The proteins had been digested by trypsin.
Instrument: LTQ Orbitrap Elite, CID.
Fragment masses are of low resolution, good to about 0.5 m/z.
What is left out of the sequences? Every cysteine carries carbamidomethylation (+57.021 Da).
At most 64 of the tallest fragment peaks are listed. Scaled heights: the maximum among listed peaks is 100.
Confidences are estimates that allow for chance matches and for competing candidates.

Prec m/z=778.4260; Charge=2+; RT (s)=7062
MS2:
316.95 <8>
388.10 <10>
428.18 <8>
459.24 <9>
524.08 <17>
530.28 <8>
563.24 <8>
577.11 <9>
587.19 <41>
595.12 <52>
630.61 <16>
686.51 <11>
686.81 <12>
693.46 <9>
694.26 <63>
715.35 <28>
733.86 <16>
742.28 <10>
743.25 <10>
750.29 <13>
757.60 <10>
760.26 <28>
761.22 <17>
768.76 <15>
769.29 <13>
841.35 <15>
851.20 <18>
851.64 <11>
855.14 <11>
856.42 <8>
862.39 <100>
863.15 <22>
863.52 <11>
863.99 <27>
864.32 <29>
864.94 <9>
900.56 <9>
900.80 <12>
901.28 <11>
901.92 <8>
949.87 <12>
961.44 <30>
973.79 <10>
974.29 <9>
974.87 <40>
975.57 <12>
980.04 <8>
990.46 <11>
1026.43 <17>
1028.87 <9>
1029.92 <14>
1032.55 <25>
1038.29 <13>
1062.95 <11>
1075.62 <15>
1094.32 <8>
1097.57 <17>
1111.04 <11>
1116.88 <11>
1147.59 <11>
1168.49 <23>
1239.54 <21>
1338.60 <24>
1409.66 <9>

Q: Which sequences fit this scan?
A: [-17.0265]-QAIIDAVFQGAAAVAK (99%)

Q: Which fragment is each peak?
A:
y4: 388.10
y5: 459.24
b5: 524.08
y6: 530.28
b6-H2O: 577.11
y7: 587.19
b6: 595.12
b7: 694.26
y8: 715.35
precursor-H2O^2+: 769.29
b8: 841.35
y9: 862.39
y10: 961.44
b10: 1026.43
y11: 1032.55
b11: 1097.57
y12: 1147.59
b12: 1168.49
b13: 1239.54
b14: 1338.60
b15: 1409.66

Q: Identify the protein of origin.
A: Peptide ABC transporter substrate-binding protein (A4U53_34035, A0A179BC53, Rhizobium leguminosarum), residues 316 to 331 (not unique: other genes encoding it, 7).